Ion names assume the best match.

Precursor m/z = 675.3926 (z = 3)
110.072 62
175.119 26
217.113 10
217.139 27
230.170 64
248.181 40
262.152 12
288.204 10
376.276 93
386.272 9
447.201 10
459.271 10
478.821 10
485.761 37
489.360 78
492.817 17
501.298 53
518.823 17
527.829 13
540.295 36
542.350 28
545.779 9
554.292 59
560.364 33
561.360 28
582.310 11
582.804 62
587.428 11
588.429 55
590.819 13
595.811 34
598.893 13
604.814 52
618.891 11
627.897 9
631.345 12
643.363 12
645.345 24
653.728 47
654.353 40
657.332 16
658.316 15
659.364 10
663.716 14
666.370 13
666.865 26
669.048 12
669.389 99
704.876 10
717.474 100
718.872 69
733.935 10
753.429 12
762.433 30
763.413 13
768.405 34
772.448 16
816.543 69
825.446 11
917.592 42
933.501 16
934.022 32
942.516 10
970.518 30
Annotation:
mz,ion
376.276,y_1
489.360,y_2
588.429,y_3
717.474,y_4
816.543,y_5
917.592,y_6
527.829,y_7^2+
762.433,y_12^2+
386.272,b_1
501.298,b_2
970.518,b_7
485.761,b_7^2+
554.292,b_8^2+
604.814,b_9^2+
654.353,b_10^2+
718.872,b_11^2+
768.405,b_12^2+
518.823,y_7-H2O^2+
753.429,y_12-H2O^2+
545.779,b_8-NH3^2+
595.811,b_9-H2O^2+
645.345,b_10-H2O^2+
942.516,a_7
669.389,precursor-H2O^3+
110.072,imm(H)
230.170,tag ion
Proposed sequence: (+229.16)-RDPSVGEHTVEVLK(+229.16) (confident)
Modifications: a TMT 6/10/11-plex tag on the N-terminus and a TMT 6/10/11-plex tag on K14; Formula: C83[13C]8H152N22[15N]2O27; Theoretical neutral mass: 2023.1468 Da; Intensity explained: 63%; From protein: Alpha-methylacyl-CoA racemase (Amacr, P70473); Organism: Rattus norvegicus; Order taken from the database: P3-E7

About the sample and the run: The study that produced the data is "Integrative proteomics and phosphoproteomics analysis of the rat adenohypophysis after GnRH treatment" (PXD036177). Sample source (organism): Rattus norvegicus. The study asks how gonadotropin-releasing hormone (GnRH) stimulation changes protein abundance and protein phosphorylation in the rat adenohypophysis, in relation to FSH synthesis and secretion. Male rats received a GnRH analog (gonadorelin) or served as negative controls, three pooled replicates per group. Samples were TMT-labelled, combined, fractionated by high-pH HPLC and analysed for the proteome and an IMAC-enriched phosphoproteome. Experimental condition: material: adenohypophysis; multiplexed conditions: negative control and GnRH (gonadorelin) treated. For digestion, trypsin was used. Tandem mass spectra were obtained on Q Exactive HF by means of HCD fragmentation.